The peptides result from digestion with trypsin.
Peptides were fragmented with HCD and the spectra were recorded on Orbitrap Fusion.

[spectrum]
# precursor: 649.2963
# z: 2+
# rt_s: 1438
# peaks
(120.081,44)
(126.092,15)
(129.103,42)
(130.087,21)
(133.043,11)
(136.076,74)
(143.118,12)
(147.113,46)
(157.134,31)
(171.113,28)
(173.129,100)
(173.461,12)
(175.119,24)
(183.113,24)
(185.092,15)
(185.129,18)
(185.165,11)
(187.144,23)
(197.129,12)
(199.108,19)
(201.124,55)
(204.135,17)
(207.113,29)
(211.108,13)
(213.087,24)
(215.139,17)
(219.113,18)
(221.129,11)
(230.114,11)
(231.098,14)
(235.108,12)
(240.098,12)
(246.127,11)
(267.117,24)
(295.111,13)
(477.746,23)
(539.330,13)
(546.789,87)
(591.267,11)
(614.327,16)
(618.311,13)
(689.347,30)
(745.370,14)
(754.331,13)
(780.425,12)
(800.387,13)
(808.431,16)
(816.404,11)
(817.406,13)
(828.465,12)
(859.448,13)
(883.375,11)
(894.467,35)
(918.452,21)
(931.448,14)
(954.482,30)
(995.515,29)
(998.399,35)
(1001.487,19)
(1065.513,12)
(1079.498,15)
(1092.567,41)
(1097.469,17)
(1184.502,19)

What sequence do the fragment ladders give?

The neutral mass calculated from the precursor m/z 649.2963 and charge 2+ is 1296.578 Da.

The y ladder begins at 19.018 (water plus a proton) and is read from the C-terminus:
y1 175.119: +156.101 = R
y 591.267: +416.148 = a gap (residues unknown)
y 754.331: +163.064 = Y
y 883.375: +129.044 = E
y 998.399: +115.024 = D
y 1097.469: +99.070 = V
y 1184.502: +87.033 = S
Step from the last y ion to MH+: 113.08 = L/I

Sequence with mass gaps: LSVDEY(416.148 Da)R. Each L may be isoleucine.

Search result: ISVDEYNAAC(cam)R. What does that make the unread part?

416.148: NAAC(cam), 416.148 by calculation
Its calculated mass is 1296.577 Da, and the precursor gives 1296.578.

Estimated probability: 0.99
Marked peaks:
175.119	y1
591.267	y5
754.331	y6
883.375	y7
998.399	y8
1097.469	y9
1184.502	y10
201.124	b2
183.113	b2-H2O
173.129	a2
133.043	immonium C(cam)
136.076	immonium Y